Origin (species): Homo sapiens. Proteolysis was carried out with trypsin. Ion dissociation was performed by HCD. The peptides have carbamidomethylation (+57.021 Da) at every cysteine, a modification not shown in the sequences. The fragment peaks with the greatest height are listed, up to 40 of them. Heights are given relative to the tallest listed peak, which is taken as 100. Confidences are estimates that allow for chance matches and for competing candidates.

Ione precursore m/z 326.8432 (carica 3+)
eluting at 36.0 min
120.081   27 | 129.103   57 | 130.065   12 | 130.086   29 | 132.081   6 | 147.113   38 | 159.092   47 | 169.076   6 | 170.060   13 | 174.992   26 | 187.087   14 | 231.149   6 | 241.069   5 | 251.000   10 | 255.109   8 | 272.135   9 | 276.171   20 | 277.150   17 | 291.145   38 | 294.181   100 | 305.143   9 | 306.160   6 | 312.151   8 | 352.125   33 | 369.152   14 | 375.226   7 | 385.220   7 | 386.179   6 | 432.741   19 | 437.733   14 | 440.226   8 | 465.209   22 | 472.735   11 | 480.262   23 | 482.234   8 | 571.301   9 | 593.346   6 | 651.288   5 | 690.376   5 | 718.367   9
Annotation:
  147.113 y1 +K
  294.181 y2 +F
  480.262 y3 +W
  593.346 y4 +L
  375.226 y5++ +R
  432.741 y6++ +D
  386.179 b3 +NDR
  129.103 y1-H2O
  130.086 y1-NH3
  276.171 y2-H2O
  369.152 b3-NH3
  482.234 b4-NH3
  272.135 internal DR
  385.220 internal DRL
  571.301 internal DRLW
  120.081 imm. F
  159.092 imm. W
Best candidate: NDRLWFK
Conf.: near certain
Calculated monoisotopic mass: 977.5083 Da
Matched intensity: 59%
Source protein: COP9 signalosome complex subunit 2 (COPS2, P61201)
Neutral mass: 977.508 Da